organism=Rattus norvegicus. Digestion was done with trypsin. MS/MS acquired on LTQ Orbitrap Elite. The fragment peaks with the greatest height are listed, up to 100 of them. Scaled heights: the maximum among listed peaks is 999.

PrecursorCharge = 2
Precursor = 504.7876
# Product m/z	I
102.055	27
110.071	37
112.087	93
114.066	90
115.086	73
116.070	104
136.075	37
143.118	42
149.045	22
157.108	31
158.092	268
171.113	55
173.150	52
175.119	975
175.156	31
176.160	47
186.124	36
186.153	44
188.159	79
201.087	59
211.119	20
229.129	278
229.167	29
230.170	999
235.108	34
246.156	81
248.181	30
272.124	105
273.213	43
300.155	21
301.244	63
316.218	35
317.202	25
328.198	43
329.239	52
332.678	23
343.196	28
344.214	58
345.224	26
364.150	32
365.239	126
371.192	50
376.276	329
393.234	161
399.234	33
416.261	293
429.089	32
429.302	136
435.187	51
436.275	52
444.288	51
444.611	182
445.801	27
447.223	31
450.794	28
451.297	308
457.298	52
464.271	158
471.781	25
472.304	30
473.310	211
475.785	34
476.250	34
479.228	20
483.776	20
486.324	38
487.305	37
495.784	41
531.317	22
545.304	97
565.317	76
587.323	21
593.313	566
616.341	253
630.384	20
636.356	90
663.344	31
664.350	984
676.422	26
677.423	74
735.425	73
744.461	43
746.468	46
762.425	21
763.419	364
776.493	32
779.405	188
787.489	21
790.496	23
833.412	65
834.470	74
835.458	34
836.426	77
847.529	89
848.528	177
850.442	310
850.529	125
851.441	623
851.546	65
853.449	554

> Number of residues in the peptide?
It has 7 residues.

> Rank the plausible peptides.
- [TMT6plex]-YAEAVAR - very high, 99%

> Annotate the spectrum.
imm(E)	102.06
imm(R-NH3)	112.09
imm(Y)	136.08
AV-CO internal	143.12
y1-H2O	157.11
y1-NH3	158.09
AV internal	171.11
y1	175.12
AE internal	201.09
y2-NH3	229.13
cleaved tag	230.17
y2	246.16
AEA internal	272.12
EAV internal	300.16
y3-NH3	328.20
y3	345.22
a1	365.24
AEAV internal	371.19
b1	393.23
y4-NH3	399.23
y4	416.26
a2	436.28
b2	464.27
prec-H2O++	495.78
y5	545.30
a3	565.32
b3	593.31
y6	616.34
a4	636.36
b4	664.35
a5	735.43
b5	763.42

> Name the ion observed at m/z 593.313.
At m/z 593.313 the ion is b3, which denotes the first 3 residues (YAE), charge 1+.

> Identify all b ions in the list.
b1, b2, b3, b4 and b5.

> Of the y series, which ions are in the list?
y1, y2, y3, y4, y5 and y6.

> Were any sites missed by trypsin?
No, none.